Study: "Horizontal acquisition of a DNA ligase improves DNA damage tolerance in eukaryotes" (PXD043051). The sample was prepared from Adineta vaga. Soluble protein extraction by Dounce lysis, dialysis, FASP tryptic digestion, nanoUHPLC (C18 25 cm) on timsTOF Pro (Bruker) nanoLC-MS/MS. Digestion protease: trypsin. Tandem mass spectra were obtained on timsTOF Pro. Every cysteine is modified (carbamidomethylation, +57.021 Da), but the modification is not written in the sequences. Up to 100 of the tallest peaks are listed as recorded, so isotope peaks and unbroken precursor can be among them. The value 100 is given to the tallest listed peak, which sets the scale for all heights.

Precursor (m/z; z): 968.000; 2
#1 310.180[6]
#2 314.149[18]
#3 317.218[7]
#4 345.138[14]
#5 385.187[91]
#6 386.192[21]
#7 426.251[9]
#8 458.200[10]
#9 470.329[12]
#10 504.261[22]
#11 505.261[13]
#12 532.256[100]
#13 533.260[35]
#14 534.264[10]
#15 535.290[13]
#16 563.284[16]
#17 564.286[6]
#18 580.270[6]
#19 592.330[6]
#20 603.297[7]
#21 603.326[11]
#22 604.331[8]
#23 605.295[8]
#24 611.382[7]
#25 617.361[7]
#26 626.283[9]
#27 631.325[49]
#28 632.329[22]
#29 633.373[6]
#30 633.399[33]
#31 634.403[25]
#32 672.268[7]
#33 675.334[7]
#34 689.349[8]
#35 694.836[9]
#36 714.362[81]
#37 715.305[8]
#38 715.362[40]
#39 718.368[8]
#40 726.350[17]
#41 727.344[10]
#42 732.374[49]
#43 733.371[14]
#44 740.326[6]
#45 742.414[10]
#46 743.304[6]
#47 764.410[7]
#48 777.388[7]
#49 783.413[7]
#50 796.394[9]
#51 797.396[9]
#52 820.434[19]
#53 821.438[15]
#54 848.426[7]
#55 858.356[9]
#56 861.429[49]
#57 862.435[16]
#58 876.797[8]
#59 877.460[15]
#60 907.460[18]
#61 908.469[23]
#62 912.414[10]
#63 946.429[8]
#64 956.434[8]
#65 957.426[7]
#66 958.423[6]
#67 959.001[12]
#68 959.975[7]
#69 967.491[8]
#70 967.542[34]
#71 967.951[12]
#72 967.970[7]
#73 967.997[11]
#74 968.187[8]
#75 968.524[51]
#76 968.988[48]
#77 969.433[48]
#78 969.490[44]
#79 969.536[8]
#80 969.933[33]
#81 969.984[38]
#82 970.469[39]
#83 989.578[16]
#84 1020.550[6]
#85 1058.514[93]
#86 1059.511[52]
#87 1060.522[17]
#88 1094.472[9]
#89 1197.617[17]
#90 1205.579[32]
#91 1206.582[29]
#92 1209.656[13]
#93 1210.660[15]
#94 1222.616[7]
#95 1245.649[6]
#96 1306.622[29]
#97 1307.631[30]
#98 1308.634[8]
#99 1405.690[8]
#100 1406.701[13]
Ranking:
1. SYLQAYGYENIPLLYK	0.90
Mods: none | Chemical formula: C93H135N19O26 | Explained intensity: 10% | Bonds covered: 5 of 15 | Precursor neutral mass: 1933.985 Da | Residues the ladder does not order: S1-A5, G7-Y8, E9-I11, P12-L14, Y15-K16
Marked peaks:
m/z 310.18: y2
m/z 633.40: y5
m/z 989.58: y8
m/z 1209.66: y10
m/z 563.28: b5
m/z 726.35: b6
m/z 946.43: b8
m/z 777.39: y13-H2O++
m/z 535.29: a5
m/z 959.00: precursor-H2O++
m/z 968.00: precursor++
m/z 564.29: b5 iso1
m/z 634.40: y5 iso1
m/z 1210.66: y10 iso1
Likely co-fragmented peptide: NQNTPQLCPYGLYAEQLSGTAFTAPR (3+), giving b4 458.20, b7 796.39, y8 820.43, b8 956.43, y10 1020.55